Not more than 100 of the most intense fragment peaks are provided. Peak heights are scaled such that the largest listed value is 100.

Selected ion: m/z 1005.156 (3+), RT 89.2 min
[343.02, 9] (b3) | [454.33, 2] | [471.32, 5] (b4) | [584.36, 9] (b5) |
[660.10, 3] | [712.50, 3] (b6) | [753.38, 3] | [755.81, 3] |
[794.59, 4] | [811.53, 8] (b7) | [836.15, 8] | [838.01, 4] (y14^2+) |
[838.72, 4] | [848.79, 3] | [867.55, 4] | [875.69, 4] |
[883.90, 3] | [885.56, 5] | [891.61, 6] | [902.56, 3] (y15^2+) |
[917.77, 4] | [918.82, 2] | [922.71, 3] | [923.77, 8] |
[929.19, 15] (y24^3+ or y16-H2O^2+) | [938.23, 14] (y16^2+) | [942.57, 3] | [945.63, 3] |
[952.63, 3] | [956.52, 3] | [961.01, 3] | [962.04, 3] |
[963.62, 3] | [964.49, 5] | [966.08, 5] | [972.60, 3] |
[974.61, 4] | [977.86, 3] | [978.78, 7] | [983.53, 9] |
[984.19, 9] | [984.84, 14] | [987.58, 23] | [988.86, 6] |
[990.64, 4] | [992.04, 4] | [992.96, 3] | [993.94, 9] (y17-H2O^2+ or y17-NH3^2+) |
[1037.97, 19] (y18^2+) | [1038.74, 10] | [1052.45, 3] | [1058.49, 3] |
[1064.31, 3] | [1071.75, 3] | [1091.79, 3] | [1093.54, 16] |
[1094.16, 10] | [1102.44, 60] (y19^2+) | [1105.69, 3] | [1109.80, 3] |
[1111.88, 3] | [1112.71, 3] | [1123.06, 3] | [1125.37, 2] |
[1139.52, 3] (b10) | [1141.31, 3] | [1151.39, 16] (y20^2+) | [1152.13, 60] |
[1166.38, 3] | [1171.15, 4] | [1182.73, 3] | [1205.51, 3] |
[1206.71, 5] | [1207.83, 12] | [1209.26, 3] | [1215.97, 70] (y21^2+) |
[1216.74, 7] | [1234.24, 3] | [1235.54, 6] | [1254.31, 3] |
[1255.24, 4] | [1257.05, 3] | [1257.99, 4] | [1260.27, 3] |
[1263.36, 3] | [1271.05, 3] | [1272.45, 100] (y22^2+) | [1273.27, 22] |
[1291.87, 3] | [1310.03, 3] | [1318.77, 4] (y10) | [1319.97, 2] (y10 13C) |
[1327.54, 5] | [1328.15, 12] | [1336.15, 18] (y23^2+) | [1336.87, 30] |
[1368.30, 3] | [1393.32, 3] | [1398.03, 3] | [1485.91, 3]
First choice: NDLQLQVQAEAEGLADAEERC[+57.0215]D[+57.0215]QLIK, probability 0.15 / NDLQLQVQAEAEGLADAEE[+57.0215]RC[+57.0215]DQLIK, probability 0.10 / NDLQLQVQAEAEGLADAE[+57.0215]ERC[+57.0215]DQLIK, probability 0.10 / another sequence or form, probability 0.65
Too few site-determining ions to place the modification firmly.
Measured neutral mass: 3012.446 Da

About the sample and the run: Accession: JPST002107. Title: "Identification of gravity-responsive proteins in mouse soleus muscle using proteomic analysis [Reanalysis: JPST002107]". The sample comes from Mus musculus. The peptides result from digestion with trypsin. The spectra come from LTQ Orbitrap Elite, and fragmentation was by CID. Low-resolution MS/MS; allow 0.5 m/z on fragment masses.